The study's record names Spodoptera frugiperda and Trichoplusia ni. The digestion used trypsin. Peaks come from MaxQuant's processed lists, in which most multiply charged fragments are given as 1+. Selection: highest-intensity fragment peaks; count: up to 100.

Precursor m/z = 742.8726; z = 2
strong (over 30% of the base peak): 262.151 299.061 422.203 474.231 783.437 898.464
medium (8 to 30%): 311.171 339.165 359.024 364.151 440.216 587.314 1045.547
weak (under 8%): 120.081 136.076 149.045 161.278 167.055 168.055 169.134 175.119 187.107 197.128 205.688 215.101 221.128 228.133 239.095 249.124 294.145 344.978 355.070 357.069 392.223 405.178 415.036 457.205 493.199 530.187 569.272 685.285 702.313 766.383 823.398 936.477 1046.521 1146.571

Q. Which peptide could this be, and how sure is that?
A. [Gln->pyro-Glu]-QNITFDPVLPDSR
Certainty: 0.99

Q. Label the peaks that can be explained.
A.
120.081,immonium F
169.134,PV-28 internal
175.119,y1
197.128,PV internal
221.128,TF-28 internal
228.133,NI internal
249.124,TF internal
262.151,y2
311.171,a3
339.165,b3
364.151,TFD internal
392.223,y7(2+)
422.203,b4-18
440.216,b4
457.205,y4-17
474.231,y4
569.272,b5-18
587.314,y5
685.285,b6-17
702.313,b6
783.437,y7
898.464,y8
1045.547,y9
1146.571,y10

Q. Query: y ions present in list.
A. y1, y2, y4, y5, y7, y8, y9 and y10.

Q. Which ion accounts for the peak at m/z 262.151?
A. The identity of the m/z 262.151 peak is y2: the last 2 residues (SR), charge 1+.

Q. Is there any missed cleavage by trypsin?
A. It has none.